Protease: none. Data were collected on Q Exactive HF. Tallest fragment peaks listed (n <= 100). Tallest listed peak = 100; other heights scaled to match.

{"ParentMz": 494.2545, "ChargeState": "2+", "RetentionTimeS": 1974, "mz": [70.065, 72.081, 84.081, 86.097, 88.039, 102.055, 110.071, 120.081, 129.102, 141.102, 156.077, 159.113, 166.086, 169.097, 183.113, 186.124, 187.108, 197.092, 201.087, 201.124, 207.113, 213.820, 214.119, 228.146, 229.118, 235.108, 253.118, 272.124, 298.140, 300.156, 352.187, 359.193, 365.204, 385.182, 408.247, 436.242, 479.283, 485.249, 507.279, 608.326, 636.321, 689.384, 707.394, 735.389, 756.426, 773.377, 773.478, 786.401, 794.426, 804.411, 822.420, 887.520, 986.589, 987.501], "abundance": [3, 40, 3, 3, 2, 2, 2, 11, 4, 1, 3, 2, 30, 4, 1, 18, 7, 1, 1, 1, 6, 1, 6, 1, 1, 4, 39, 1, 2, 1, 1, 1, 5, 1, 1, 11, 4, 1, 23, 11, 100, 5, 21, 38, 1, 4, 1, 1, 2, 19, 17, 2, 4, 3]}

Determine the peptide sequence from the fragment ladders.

The precursor's neutral mass is 986.494 Da, given m/z 494.2545 and charge 2+.

y ladder, read from the C-terminal end, beginning with water plus a proton (19.018):
y1 166.086: +147.068 = F
y2 253.118: +87.032 = S
y3 352.187: +99.069 = V
Going from the last y ion to the whole peptide (MH+): 635.31 = an unassigned stretch

Take a proton (1.007) as the start and read the b series from the N-terminus:
b2 228.146: +227.139 = possibly A + R, or L/I + N, or Q + V
b3 365.204: +137.058 = H
b4 436.242: +71.038 = A
b5 507.279: +71.037 = A
b6 636.321: +129.042 = E
b7 735.389: +99.068 = V
b8 822.420: +87.031 = S
Gap between the last b ion and the whole peptide (MH+, less water): 147.07 = F

Together the steps give <gap 227.139>HAAEVSF, with each open stretch written as its mass.

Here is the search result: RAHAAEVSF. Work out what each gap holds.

The gap of 227.139 is RA, calculated 227.138.
Its calculated mass is 986.493 Da, and the precursor gives 986.494.

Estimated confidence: 99%
Fragment assignments: 72.081 is imm(V), 102.055 is imm(E), 110.071 is imm(H), 120.081 is imm(F), 159.113 is internal VS-28, 166.086 is y1, 169.097 is internal VS-18, 187.108 is internal VS, 201.087 is internal AE, 201.124 is internal EV-28, 228.146 is b2, 229.118 is internal EV, 235.108 is y2-18, 253.118 is y2, 272.124 is internal AAE, 300.156 is internal AEV, 352.187 is y3, 359.193 is b7-18(2+), 365.204 is b3, 408.247 is a4, 436.242 is b4, 479.283 is a5, 485.249 is precursor-18(2+), 507.279 is b5, 608.326 is a6, 636.321 is b6, 707.394 is a7, 735.389 is b7, 794.426 is a8, 804.411 is b8-18, 822.420 is b8, 987.501 is precursor